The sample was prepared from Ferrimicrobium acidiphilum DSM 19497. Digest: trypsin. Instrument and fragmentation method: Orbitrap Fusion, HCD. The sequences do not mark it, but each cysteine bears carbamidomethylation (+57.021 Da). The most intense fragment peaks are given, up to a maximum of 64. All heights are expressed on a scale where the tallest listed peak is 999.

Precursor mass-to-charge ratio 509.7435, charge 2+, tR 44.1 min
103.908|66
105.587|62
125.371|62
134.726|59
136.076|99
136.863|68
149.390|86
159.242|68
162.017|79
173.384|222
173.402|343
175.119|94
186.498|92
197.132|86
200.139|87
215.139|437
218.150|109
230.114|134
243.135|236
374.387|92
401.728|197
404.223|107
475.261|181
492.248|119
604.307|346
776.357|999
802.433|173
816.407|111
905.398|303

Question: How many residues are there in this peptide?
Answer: It has 10 residues.

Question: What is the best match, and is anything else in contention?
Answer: LEGDEATGAR, probability 0.99

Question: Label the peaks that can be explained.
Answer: y1 +R = 175.119 | y4 +TGA = 404.223 | y5 +A = 475.261 | y6 +E = 604.307 | y8 +GD = 776.357 | y9 +E = 905.398 | b2 +LE = 243.135 | a2 = 215.139 | internal ATG = 230.114

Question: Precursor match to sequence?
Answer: m/z (calc) = 509.7436; error = -0.3 ppm.

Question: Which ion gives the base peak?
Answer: The peak at m/z 776.357 is y8: the last 8 residues (GDEATGAR), charge 1+.

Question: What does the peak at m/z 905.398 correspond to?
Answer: m/z 905.398 is identified as y9, representing the last 9 residues (EGDEATGAR), charge 1+.

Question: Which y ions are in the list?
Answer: y1, y4, y5, y6, y8 and y9.